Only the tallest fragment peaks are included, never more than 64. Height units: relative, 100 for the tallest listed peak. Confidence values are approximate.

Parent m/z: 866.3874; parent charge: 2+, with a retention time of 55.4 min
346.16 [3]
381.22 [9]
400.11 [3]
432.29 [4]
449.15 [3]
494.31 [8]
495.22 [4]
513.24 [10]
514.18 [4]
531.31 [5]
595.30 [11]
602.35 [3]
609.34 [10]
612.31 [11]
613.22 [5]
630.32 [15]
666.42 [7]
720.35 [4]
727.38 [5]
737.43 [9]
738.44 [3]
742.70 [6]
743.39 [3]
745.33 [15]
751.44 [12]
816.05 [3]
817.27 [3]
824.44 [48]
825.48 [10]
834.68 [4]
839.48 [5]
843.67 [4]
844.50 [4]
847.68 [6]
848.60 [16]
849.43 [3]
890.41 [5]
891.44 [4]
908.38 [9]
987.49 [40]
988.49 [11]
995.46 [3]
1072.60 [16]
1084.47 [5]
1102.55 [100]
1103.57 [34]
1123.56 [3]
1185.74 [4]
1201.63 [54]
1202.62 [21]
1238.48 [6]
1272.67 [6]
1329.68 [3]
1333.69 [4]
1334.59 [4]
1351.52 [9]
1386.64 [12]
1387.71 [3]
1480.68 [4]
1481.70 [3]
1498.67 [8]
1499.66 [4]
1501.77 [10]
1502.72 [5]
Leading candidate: TEDGQVDYSQDLFSK
Assignment confidence: 99%
Mods: none; Explained intensity: 80%; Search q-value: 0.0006; Protein: Asparagine--tRNA ligase (asnS, A0A1M6A1A2); Position in protein: 181-195; Species: Butyrivibrio fibrisolvens; Precursor neutral mass: 1730.760 Da; Order not fixed by the main ion series: S14-K15
Marked peaks:
346.16 [3] "b3+"
381.22 [9] "y3+"
400.11 [3] "unknown"
432.29 [4] "unknown"
449.15 [3] "unknown"
494.31 [8] "y4+"
495.22 [4] "unknown"
513.24 [10] "b5-H2O+"
514.18 [4] "unknown"
531.31 [5] "b5+"
595.30 [11] "unknown"
602.35 [3] "a6+"
609.34 [10] "y5+"
612.31 [11] "b6-H2O+"
613.22 [5] "unknown"
630.32 [15] "b6+"
666.42 [7] "unknown"
720.35 [4] "y6-NH3+"
727.38 [5] "b7-H2O+"
737.43 [9] "y6+"
738.44 [3] "y6+ isotope"
742.70 [6] "unknown"
743.39 [3] "unknown"
745.33 [15] "b7+"
751.44 [12] "y13++"
816.05 [3] "y14++"
817.27 [3] "unknown"
824.44 [48] "y7+"
825.48 [10] "y7+ isotope"
834.68 [4] "unknown"
839.48 [5] "unknown"
843.67 [4] "unknown"
844.50 [4] "unknown"
847.68 [6] "unknown"
848.60 [16] "unknown"
849.43 [3] "unknown"
890.41 [5] "b8-H2O+"
891.44 [4] "unknown"
908.38 [9] "b8+"
987.49 [40] "y8+"
988.49 [11] "y8+ isotope"
995.46 [3] "b9+"
1072.60 [16] "unknown"
1084.47 [5] "y9-H2O+"
1102.55 [100] "y9+"
1103.57 [34] "y9+ isotope"
1123.56 [3] "b10+"
1185.74 [4] "unknown"
1201.63 [54] "y10+"
1202.62 [21] "y10+ isotope"
1238.48 [6] "b11+"
1272.67 [6] "unknown"
1329.68 [3] "y11+"
1333.69 [4] "b12-H2O+"
1334.59 [4] "unknown"
1351.52 [9] "b12+"
1386.64 [12] "y12+"
1387.71 [3] "y12+ isotope"
1480.68 [4] "b13-H2O+"
1481.70 [3] "unknown"
1498.67 [8] "b13+"
1499.66 [4] "b13+ isotope"
1501.77 [10] "y13+"
1502.72 [5] "y13+ isotope"

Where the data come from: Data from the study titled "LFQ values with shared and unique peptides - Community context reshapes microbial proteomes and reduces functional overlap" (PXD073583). Cleavage enzyme: trypsin. The peptide ions were fragmented by CID. The fragment scans are low resolution (about ±0.5 m/z).